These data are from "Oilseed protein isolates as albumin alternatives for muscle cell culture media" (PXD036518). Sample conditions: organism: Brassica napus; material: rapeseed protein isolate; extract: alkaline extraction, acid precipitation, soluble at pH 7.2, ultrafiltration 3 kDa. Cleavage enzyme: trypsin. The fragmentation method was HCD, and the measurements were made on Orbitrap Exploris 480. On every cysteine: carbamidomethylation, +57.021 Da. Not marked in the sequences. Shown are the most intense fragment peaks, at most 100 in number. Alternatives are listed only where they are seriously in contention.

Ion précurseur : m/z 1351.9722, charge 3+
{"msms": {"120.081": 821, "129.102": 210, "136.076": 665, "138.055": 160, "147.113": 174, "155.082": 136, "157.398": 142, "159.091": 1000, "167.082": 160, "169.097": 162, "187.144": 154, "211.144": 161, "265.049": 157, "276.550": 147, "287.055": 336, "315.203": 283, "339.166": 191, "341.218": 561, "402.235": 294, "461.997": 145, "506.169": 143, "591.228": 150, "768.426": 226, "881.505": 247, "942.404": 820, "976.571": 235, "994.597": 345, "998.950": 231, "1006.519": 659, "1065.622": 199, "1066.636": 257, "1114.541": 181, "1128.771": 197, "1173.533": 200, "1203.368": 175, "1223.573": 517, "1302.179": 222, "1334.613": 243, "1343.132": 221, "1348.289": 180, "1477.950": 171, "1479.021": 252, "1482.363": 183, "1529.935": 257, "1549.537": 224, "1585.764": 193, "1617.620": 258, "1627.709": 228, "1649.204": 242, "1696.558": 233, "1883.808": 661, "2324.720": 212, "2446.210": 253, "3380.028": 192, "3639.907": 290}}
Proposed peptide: IGTPAQSLLLAMDTSSDVAWLPCSGCVGCPSTTAFSPAK
Estimated confidence: 90%
Chemical formula: C174H277N45O58S4 | Theoretical neutral mass: 4052.8992 Da | Error: -1.1 ppm | Bond coverage: 11 of 38 | Stretches of unproven order: I1-L8, M12-W20, P22-V27, G28-C29, P30-F35, P37-A38
Explained peaks: 159.091 (Imm-W), 120.081 (Imm-F), 942.404 (y18++), 1883.808 (y18), 1006.519 (y10), 1223.573 (y12), 994.597 (b10), 402.235 (y4), 315.203 (y3), 881.505 (b9), 998.950 (y19++), 768.426 (b8), 129.102 (y1-H2O), 1065.622 (b11), 147.113 (y1), 169.097 (int. PA), 211.144 (int. LP)